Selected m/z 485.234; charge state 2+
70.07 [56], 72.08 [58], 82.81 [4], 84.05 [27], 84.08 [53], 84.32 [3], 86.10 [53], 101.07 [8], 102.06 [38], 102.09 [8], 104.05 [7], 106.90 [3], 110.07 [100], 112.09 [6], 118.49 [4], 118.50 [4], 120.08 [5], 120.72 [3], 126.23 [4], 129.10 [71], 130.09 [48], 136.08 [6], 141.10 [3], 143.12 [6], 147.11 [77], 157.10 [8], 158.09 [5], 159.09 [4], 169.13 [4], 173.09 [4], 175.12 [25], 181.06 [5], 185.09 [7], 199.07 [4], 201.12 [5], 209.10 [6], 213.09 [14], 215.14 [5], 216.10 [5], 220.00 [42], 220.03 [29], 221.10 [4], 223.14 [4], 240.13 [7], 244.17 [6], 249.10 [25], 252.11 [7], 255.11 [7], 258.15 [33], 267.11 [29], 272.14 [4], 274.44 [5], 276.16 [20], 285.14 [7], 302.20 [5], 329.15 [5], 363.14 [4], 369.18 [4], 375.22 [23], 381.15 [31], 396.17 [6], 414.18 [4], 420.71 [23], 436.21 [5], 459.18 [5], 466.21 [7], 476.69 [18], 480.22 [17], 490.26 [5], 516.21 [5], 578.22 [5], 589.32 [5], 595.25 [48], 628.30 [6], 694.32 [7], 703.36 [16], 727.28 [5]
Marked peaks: 147.11 [y1 +K], 276.16 [y2 +E], 375.22 [y3 +V], 490.26 [y4 +D], 589.32 [y5 +V], 703.36 [y6 +N], 420.71 [y7²⁺ +H], 267.11 [b2 +[Acetyl]-SH], 381.15 [b3 +N], 480.22 [b4 +V], 595.25 [b5 +D], 694.32 [b6 +V], 129.10 [y1-H2O], 130.09 [y1-NH3], 258.15 [y2-H2O], 249.10 [b2-H2O], 363.14 [b3-H2O], 578.22 [b5-NH3], 102.06 [a1], 252.11 [int(HN)], 329.15 [int(NVD)], 466.21 [int(HNVD)], 72.08 [imm(V)], 84.05 [imm(E-H2O)], 84.08 [imm(K-NH3)], 110.07 [imm(H)]
Sequences that fit:
- [Acetyl]-SHNVDVEK 0.99
Mods: acetylation on the N-terminus; Elemental formula: C40H64N12O16; Calculated mass: 968.4563 Da; Matched intensity: 63%; Protein match: Inositol-1-monophosphatase (Dmel\CG9391, Q7KTW5); Protein's organism: Drosophila melanogaster; Measured neutral mass: 968.453 Da; Order not fixed by the main ion series: none

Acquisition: The sample analysed here came from Drosophila melanogaster. Experimental condition: material: flight muscle. The digestion used trypsin. Instrument: Q Exactive HF (fragmentation by HCD).